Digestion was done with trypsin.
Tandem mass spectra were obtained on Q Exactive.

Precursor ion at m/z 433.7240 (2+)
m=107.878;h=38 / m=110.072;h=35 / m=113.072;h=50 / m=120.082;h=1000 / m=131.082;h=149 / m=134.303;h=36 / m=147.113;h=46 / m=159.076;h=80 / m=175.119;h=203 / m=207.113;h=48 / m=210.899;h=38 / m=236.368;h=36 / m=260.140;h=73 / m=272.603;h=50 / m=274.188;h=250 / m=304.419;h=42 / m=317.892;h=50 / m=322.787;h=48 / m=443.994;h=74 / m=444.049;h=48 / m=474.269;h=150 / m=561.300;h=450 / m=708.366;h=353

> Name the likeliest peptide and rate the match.
GTFSAEVR
Est. probability: 0.99

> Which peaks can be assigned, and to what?
imm(F) 120.082; a2+ 131.082; b2+ 159.076; y1+ 175.119; y2+ 274.188; y4+ 474.269; y5+ 561.300; y6+ 708.366

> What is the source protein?
FecR protein domain-containing protein (HMPREF9195_01861, A0AA87TEE5, Treponema medium), residues 874 to 881.